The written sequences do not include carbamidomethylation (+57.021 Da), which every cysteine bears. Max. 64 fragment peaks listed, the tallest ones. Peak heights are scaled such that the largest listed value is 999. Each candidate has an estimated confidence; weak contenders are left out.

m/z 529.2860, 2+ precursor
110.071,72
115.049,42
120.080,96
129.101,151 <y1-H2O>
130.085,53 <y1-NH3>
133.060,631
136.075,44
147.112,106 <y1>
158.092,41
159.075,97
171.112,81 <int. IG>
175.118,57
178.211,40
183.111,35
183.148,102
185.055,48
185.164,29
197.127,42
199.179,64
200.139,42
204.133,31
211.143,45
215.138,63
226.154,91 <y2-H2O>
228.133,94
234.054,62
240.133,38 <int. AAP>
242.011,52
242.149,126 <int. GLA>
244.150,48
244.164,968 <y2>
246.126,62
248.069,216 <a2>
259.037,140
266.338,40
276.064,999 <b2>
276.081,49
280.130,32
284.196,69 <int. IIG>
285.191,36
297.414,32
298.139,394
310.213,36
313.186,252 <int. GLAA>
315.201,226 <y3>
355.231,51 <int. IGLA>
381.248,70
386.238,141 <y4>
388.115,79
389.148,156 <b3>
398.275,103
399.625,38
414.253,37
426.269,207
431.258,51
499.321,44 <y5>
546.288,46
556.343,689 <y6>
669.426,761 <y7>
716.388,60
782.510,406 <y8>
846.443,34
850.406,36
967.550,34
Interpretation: DCIIGLAAPK, 0.99
Mods: only the fixed ones
Precursor mass error: -6.0 ppm
Intensity explained: 62%
Protein match: Homogentisate 1,2-dioxygenase (Fjoh_0728, A5FM05)
Residues: 99-108
Precursor neutral mass: 1056.557 Da

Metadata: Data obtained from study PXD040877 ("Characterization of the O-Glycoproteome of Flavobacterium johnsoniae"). Taxonomy: Flavobacterium johnsoniae UW101. Experimental condition: strain: UW101; material: soluble fraction; extract: SDS-PAGE gel bands, trypsin digest. The protein sample was treated with trypsin for digestion. MS instrument: Orbitrap Fusion Lumos.